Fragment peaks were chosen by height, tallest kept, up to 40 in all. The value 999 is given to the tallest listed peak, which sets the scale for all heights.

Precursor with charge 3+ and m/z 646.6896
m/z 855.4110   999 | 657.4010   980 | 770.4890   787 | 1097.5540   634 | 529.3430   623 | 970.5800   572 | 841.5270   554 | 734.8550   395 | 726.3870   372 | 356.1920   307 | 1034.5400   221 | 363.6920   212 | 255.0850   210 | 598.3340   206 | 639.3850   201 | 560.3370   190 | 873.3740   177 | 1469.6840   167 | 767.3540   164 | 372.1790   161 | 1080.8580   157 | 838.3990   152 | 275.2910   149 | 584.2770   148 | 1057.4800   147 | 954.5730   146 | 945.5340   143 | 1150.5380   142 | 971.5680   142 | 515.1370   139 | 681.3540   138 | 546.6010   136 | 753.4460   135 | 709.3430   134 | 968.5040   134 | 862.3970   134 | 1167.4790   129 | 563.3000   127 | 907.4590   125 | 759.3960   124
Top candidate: NQLLQEELEALQLQLR
Estimated confidence: high
Modified residues: none
Monoisotopic mass: 1937.0582 Da
Matched intensity: 61%
Bonds covered: 8 of 15
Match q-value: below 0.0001
Taxon: Homo sapiens
Precursor neutral mass: 1937.047 Da
Order not fixed by the main ion series: N1-L3, L4-E6, L13-R16
Ions assigned:
b3	356.1920
internal EEL	372.1790
y4	529.3430
y10-NH3^2	598.3340
y5	657.4010
b6-NH3	709.3430
b6	726.3870
y6	770.4890
b7-NH3	838.3990
y7	841.5270
b7	855.4110
b8	968.5040
y8	970.5800
b9	1097.5540

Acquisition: Organism(s): Homo sapiens. Enzyme: trypsin. The mass spectrometer was timsTOF Pro 2.